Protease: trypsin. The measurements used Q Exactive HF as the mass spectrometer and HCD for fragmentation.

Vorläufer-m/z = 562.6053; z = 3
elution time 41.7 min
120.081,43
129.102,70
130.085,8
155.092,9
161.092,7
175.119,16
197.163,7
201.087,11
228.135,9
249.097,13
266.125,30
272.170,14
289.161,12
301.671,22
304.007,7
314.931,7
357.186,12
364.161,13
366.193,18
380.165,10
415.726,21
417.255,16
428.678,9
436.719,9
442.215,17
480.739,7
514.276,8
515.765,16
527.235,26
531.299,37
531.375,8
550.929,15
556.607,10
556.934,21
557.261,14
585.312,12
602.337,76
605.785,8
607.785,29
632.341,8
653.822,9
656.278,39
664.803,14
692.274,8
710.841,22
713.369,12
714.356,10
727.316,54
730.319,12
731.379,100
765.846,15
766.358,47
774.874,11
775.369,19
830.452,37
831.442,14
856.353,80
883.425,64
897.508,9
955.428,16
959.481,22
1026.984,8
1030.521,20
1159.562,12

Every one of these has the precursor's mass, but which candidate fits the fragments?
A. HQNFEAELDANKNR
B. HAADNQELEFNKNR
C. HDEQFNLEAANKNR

A, namely HQNFEAELDANKNR.

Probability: 0.99
Marked peaks: 120.081 -> immonium F, 175.119 -> y1, 201.087 -> EA internal, 249.097 -> b2-NH3, 266.125 -> b2, 289.161 -> y2, 301.671 -> y5++, 357.186 -> NKN internal, 364.161 -> b6++, 380.165 -> b3, 415.726 -> y7++, 417.255 -> y3, 428.678 -> b7++, 514.276 -> y4-NH3, 515.765 -> y9++, 527.235 -> b4, 531.299 -> y4, 556.607 -> p-H2O+++, 556.934 -> p-NH3+++, 585.312 -> y5-NH3, 602.337 -> y5, 653.822 -> y11++, 656.278 -> b5, 710.841 -> y12++, 727.316 -> b6, 766.358 -> y13-NH3++, 774.874 -> y13++, 775.369 -> y13++ isotope, 830.452 -> y7, 856.353 -> b7, 959.481 -> y8, 1030.521 -> y9, 1159.562 -> y10